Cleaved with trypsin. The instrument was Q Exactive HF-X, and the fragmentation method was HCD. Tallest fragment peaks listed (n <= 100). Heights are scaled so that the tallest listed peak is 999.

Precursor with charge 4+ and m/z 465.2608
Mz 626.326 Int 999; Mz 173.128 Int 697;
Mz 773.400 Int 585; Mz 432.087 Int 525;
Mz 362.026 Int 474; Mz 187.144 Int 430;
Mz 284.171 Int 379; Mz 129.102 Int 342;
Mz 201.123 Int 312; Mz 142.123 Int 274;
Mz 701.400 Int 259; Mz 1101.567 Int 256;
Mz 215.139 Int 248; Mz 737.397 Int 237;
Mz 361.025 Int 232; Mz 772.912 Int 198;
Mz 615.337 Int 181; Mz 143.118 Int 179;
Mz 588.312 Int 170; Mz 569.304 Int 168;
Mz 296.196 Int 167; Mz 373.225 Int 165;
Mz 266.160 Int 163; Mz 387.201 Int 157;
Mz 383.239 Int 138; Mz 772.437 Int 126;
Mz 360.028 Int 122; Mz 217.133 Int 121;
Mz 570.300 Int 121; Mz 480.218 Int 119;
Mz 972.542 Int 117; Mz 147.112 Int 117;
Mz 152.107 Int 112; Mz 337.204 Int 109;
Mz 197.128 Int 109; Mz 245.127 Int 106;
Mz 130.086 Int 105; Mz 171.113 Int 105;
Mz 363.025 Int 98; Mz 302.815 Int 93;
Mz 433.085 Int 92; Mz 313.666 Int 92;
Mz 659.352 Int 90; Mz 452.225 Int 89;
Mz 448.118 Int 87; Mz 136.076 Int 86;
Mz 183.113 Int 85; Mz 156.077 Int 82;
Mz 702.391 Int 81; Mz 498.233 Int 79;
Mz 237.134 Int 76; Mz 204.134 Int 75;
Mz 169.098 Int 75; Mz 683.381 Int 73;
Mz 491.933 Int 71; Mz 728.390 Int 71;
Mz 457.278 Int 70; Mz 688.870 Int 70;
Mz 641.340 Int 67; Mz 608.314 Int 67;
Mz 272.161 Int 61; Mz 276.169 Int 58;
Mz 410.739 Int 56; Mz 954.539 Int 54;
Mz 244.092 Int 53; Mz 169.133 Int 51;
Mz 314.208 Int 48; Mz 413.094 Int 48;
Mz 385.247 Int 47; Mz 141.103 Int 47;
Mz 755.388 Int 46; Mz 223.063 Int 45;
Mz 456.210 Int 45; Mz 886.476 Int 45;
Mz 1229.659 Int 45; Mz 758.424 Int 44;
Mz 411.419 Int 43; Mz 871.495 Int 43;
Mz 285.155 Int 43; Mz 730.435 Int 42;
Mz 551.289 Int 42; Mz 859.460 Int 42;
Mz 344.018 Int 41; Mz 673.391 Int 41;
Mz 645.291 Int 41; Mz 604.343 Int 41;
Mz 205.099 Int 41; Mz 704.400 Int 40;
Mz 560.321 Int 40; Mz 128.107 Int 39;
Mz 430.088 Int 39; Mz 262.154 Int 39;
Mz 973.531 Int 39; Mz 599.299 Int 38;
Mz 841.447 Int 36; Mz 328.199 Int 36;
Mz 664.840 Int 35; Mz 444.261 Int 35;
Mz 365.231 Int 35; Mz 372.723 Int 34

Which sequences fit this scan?
LTVAPFKGGTLFGGEVHK (prob. 99%)

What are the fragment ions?
147.112: y1 | 284.171: y2 | 383.239: y3 | 569.304: y5 | 285.155: y5^2+ | 626.326: y6 | 313.666: y6^2+ | 773.400: y7 | 387.201: y7^2+ | 886.476: y8 | 1101.567: y11 | 551.289: y11^2+ | 1229.659: y12 | 615.337: y12^2+ | 688.870: y13^2+ | 737.397: y14^2+ | 491.933: y14^3+ | 772.912: y15^2+ | 215.139: b2 | 314.208: b3 | 385.247: b4 | 871.495: b9 | 972.542: b10 | 129.102: y1-H2O | 130.086: y1-NH3 | 266.160: y2-H2O | 365.231: y3-H2O | 608.314: y6-H2O | 755.388: y7-H2O | 728.390: y14-H2O^2+ | 197.128: b2-H2O | 296.196: b3-H2O | 954.539: b10-H2O | 187.144: a2 | 141.103: int(AP-CO) | 143.118: int(VA-CO) | 169.098: int(AP) | 171.113: int(VA) | 173.128: int(TV-CO) | 183.113: int(TV-H2O) | 201.123: int(TV) | 205.099: int(FG) | 217.133: int(PF-CO) | 237.134: int(VH) | 244.092: int(GGE) | 245.127: int(PF) | 272.161: int(TVA) | 276.169: int(FK) | 373.225: int(PFK) | 444.261: int(APFK) | 588.312: int(PFKGGT)

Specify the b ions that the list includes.
b2, b3, b4, b9 and b10.

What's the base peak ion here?
m/z 626.326 corresponds to y6, i.e. the last 6 residues (GGEVHK), charge 1+.

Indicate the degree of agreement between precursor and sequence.
Calc. m/z 465.2610, error -0.4 ppm.